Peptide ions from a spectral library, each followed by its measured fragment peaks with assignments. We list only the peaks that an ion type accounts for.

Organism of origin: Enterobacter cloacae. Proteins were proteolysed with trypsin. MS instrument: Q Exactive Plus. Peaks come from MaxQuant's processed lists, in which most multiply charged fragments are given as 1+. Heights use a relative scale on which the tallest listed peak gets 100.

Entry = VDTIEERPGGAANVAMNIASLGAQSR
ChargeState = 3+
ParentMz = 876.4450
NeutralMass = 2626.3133
Mass|Relative intensity|annotation
200.140|10|int NI-CO
215.103|4|b2
228.135|6|int NI
242.151|5|int LGA
298.140|5|b3-H2O
316.151|7|b3
461.248|7|y4
518.270|43|y5
631.355|13|y6
718.386|42|y7
771.408|5|y8-H2O
789.424|100|y8
843.424|15|b7
902.509|18|y9
999.522|6|y10-NH3
1016.550|36|y10
1130.569|4|y11-NH3
1147.591|30|y11
1196.594|15|b12
1201.598|6|y12-NH3
1218.629|26|y12
1292.619|7|b13-H2O
1310.637|47|b13
1391.691|5|b14-H2O
1409.703|44|b14
1463.725|6|b15-NH3
1480.743|38|b15
1611.782|11|b16
1725.829|7|b17
1838.912|18|b18
2199.101|15|y22
2312.179|5|y23
//
Confidence: 99%

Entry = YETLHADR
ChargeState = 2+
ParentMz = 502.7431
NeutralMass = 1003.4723
Mass|Relative intensity|annotation
74.061|3|Imm-T
84.045|2|Imm-E-H2O
86.097|5|Imm-L/I
102.056|4|Imm-E
110.072|11|Imm-H
112.087|2|Imm-R-NH3
136.076|89|Imm-Y
175.119|31|y1
187.144|9|int TL-CO
209.104|3|int HA
215.140|2|int TL
249.625|29|y4²⁺
265.119|54|a2
290.146|3|y2
293.113|37|b2
324.131|2|int HAD
347.686|6|y6-H2O²⁺
352.198|2|int TLH
361.183|30|y3
376.150|12|b3-H2O
394.162|15|b3
481.217|5|y4-NH3
493.737|4|parent-H2O²⁺
498.243|65|y4
611.327|34|y5
695.351|3|y6-NH3
712.375|100|y6
823.407|22|y7-H2O
841.419|31|y7
1004.477|32|parent
//
Confidence: 99%

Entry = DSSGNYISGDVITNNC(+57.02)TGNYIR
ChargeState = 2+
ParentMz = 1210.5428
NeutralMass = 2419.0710
Mass|Relative intensity|annotation
175.119|7|y1
259.104|3|int SGN
288.204|2|y2
329.109|2|b4-H2O
422.166|2|int SGNY
443.157|2|b5-H2O
444.135|5|b5-NH3
451.268|3|y3
461.163|5|b5
565.308|1|y4
596.236|2|a6
606.218|4|b6-H2O
607.202|10|b6-NH3
622.333|6|y5
624.227|19|b6
709.320|2|a7
719.302|3|b7-H2O
720.289|6|b7-NH3
723.383|6|y6
737.312|6|b7
883.414|9|y7
996.393|2|b10
997.452|12|y8
1077.450|4|b11-H2O
1095.462|5|b11
1111.494|18|y9
1195.527|1|y10-NH3
1212.545|66|y10
1308.610|3|y11-NH3
1309.589|1|b13
1325.630|40|y11
1424.699|9|y12
1425.691|9|y12 13C
1539.721|6|y13
1579.715|2|y14-NH3
1596.746|37|y14
1666.745|4|y15-NH3
1683.776|100|y15
1796.861|27|y16
1959.943|2|y17
//
Confidence: 99%

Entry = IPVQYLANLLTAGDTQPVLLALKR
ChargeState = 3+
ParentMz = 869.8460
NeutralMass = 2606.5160
Mass|Relative intensity|annotation
183.150|3|a2
197.129|6|int PV
211.145|8|b2
230.114|6|int TQ
325.190|7|int PVQ
345.144|7|int DTQ
487.337|4|y4
494.339|2|int PVLLA
600.425|5|y5
601.338|4|b5
713.507|5|y6
785.455|5|b7
899.501|35|b8
909.629|100|y8
995.572|2|b9-NH3
1012.576|13|b9
1037.690|6|y9
1125.660|2|b10
1138.728|8|y10
1208.712|9|b11-H2O
1226.723|7|b11
1253.766|4|y11
1310.780|10|y12
1381.821|15|y13
1482.867|16|y14
//
Confidence: 98%